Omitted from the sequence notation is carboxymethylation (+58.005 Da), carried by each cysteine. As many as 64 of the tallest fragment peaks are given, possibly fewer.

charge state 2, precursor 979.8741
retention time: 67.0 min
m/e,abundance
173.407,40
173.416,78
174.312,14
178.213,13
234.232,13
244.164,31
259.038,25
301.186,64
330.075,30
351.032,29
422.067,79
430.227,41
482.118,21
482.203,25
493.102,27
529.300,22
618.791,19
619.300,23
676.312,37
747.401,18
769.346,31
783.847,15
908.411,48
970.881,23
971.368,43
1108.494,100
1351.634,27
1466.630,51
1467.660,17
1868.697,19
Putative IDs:
1. [+27.9949]-CCAADDKEACFAVEGPK (very likely)
Molecular formula: C79H119N19O33S3
Mass error: -2.2 ppm
Matched intensity: 67%
Bonds covered: 12 of 16
Protein: Albumin (ALB, P02769)
Position in protein: 581-597
Species: Bos taurus
Precursor neutral mass: 1957.734 Da
Order not shown by the fragments: C1-C2, E8-A9, F11-A12, P16-K17
Matched peaks: {"y10": 1108.494, "b3": 422.067, "y3": 301.186, "y13": 1466.630, "y8": 908.411, "precursor-NH3^2": 971.368, "y4": 430.227, "y12^2": 676.312, "y2": 244.164, "y14^2": 769.346, "b2": 351.032, "y12": 1351.634, "b4": 493.102, "precursor-H2O^2": 970.881, "y5": 529.300, "y11^2": 618.791, "y7": 747.401}

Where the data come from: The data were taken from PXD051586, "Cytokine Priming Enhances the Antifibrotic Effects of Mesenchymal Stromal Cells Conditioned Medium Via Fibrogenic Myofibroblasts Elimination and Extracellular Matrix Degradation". Sample source (organism): Homo sapiens. Sample conditions: strain: adipose-derived mesenchymal stromal cells; material: conditioned medium; treatment: none (resting); extract: proteins retained on 3 kDa filter. The digest was prepared with trypsin. Instrument of acquisition: Orbitrap Fusion.